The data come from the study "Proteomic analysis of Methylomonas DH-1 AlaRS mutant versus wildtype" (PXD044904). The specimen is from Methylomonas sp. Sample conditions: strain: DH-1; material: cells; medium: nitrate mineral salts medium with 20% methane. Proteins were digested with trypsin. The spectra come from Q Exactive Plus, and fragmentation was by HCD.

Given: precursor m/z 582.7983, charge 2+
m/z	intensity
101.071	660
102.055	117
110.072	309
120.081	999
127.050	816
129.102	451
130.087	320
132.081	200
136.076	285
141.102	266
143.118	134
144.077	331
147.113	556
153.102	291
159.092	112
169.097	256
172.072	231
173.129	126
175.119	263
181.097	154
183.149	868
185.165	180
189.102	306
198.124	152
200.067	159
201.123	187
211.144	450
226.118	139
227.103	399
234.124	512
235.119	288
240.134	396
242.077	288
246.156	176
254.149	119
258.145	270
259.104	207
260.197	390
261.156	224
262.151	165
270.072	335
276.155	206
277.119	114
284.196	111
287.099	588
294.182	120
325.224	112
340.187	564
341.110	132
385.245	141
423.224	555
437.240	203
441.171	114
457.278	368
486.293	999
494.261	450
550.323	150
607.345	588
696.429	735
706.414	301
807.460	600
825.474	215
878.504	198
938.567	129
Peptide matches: {"(cam)-NDATVLAFEK": "75%", "ND(cam)ATVLAFEK": "5%"}
Too few site-determining ions to place the modification firmly.
Observed mass: 1163.582 Da
Peak labels under the best match: 147.113 is y1; 276.155 is y2; 423.224 is y3; 494.261 is y4; 607.345 is y5; 706.414 is y6; 807.460 is y7; 878.504 is y8; 172.072 is b1; 287.099 is b2; 129.102 is y1-H2O; 130.087 is y1-NH3; 258.145 is y2-H2O; 270.072 is b2-NH3; 341.110 is b3-NH3; 441.171 is b4-H2O; 144.077 is a1; 259.104 is a2; 284.196 is internal-VLA; 385.245 is internal-ATVL; 102.055 is imm. E; 120.081 is imm. F